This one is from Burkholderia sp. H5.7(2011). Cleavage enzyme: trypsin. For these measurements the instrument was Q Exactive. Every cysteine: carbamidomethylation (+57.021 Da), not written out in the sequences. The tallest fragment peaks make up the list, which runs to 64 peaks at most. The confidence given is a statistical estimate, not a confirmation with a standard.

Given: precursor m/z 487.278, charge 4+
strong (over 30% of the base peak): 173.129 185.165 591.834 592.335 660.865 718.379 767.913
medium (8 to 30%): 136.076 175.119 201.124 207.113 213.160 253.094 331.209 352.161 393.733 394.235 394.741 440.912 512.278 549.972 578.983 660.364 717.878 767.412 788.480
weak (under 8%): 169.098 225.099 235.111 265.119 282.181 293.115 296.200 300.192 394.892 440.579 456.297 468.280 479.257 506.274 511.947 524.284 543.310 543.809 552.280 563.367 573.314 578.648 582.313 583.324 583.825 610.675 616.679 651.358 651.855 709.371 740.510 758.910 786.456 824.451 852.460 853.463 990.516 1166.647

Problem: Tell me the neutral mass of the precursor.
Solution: 1945.083 Da, i.e. (m/z − 1.00728) × 4.

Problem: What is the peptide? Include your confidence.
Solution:
1. VLSIVDHPALDAIRDGVR, secure

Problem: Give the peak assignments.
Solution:
| m/z | ion |
|---|---|
| 175.119 | y1 |
| 331.209 | y3 |
| 786.456 | y7 |
| 393.733 | y7^2 |
| 543.310 | y10^2 |
| 591.834 | y11^2 |
| 394.892 | y11^3 |
| 660.364 | y12^2 |
| 440.579 | y12^3 |
| 717.878 | y13^2 |
| 767.412 | y14^2 |
| 511.947 | y14^3 |
| 578.648 | y16^3 |
| 213.160 | b2 |
| 300.192 | b3 |
| 583.324 | y11-NH3^2 |
| 651.358 | y12-H2O^2 |
| 651.855 | y12-NH3^2 |
| 282.181 | b3-H2O |
| 185.165 | a2 |
| 352.161 | internal VDH |
| 543.809 | y10^2 M+1 |
| 583.825 | y11-NH3^2 M+1 |

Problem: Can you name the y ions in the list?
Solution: y1, y3, y7, y10, y11, y12, y13, y14 and y16.

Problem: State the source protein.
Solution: ABC transporter substrate-binding protein (JAO13_23945, A0A8I1AY37, Burkholderia cepacia), residues 32 to 49 (other genes whose proteins hold it: 11).

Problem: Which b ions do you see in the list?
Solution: b2 and b3.